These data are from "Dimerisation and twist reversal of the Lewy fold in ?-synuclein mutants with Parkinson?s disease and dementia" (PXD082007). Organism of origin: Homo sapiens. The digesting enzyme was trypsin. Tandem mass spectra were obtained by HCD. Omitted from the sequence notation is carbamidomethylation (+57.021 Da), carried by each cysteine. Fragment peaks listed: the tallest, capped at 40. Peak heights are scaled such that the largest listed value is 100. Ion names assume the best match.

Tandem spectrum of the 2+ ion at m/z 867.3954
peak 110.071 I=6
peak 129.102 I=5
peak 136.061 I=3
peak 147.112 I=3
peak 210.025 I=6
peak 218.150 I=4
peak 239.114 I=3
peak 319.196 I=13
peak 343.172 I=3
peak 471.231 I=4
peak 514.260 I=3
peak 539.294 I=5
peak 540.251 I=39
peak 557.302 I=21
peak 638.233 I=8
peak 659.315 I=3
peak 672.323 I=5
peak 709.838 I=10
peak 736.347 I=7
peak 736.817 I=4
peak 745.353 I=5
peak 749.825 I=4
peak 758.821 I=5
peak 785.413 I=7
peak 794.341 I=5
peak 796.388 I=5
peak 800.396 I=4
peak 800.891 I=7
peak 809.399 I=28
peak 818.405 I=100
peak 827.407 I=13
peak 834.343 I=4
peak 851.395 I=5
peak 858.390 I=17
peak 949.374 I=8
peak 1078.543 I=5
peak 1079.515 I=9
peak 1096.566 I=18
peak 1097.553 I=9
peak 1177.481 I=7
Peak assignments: [(147.11, "y1"), (218.15, "y2"), (319.20, "y3"), (557.30, "y5"), (672.32, "y6"), (785.41, "y7"), (1096.57, "y10"), (343.17, "b3"), (471.23, "b4"), (638.23, "b5"), (834.34, "b7"), (949.37, "b8"), (1177.48, "b10"), (758.82, "b13++"), (794.34, "b14++"), (129.10, "y1-H2O"), (539.29, "y5-H2O"), (1078.54, "y10-H2O"), (540.25, "b5-H3PO4"), (851.40, "b8-H3PO4"), (1079.52, "b10-H3PO4"), (659.32, "b12-H3PO4++"), (709.84, "b13-H3PO4++"), (749.83, "b13-H2O++"), (745.35, "b14-H3PO4++"), (818.41, "parent-H3PO4++"), (858.39, "parent-H2O++"), (239.11, "int. TH"), (110.07, "Imm-H")]
Proposed sequence: GERQS(ph)PVDIDTHTAK (almost certain)
Modified residues: phosphorylation on S5
Chemical formula: C68H113N22O29P
Monoisotopic mass: 1732.7781 Da
Bond coverage: 10 of 14
Source protein: Carbonic anhydrase 2 (CA2, P00918)
Location: 25-39
Precursor neutral mass: 1732.776 Da
Stretches of unproven order: G1-R3, P6-V7, T11-H12